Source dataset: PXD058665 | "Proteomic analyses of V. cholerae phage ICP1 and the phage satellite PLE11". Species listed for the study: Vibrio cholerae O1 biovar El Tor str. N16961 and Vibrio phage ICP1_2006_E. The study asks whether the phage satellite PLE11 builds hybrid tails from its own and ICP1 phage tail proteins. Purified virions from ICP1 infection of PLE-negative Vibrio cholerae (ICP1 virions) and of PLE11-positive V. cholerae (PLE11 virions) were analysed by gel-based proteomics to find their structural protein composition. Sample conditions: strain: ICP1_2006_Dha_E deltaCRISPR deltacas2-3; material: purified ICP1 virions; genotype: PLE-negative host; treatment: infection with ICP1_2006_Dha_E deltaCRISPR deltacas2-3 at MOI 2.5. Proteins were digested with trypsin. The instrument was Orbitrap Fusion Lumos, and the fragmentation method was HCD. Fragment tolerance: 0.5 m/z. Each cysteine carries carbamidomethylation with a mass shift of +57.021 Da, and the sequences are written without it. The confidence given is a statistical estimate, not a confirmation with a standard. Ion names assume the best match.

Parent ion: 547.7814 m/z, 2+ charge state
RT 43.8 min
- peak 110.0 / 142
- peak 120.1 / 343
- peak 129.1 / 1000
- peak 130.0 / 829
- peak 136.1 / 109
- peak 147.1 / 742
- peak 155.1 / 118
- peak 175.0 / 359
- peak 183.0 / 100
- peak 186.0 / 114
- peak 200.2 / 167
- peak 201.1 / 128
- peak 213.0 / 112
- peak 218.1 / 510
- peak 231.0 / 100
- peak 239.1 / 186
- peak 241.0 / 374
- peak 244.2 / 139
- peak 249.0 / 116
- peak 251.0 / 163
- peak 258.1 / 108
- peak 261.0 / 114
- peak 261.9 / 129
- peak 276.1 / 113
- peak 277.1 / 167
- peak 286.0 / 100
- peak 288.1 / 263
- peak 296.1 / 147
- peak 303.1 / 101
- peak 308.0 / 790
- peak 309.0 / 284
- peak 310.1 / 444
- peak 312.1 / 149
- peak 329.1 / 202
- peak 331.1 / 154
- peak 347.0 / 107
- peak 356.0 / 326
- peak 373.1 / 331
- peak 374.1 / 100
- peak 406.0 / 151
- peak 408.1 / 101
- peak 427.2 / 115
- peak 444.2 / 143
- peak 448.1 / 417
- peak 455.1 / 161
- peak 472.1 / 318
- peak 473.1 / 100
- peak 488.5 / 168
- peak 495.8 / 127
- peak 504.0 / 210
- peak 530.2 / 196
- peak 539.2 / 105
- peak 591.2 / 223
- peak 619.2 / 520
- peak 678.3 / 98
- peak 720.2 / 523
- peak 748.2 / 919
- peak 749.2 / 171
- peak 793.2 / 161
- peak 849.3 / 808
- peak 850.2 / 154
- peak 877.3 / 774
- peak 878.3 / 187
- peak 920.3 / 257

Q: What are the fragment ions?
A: 147.1 y1, 218.1 y2, 347.0 y3, 312.1 y5^2+, 258.1 b2, 373.1 b3, 472.1 b4, 619.2 b5, 310.1 b5^2+, 748.2 b6, 877.3 b7, 129.1 y1-H2O, 200.2 y2-H2O, 329.1 y3-H2O, 241.0 b2-NH3, 356.0 b3-NH3, 455.1 b4-NH3, 120.1 immonium F, 374.1 b3 isotope, 473.1 b4 isotope, 749.2 b6 isotope, 878.3 b7 isotope

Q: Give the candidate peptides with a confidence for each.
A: TRDVFEEAK
Confidence: very high, 99%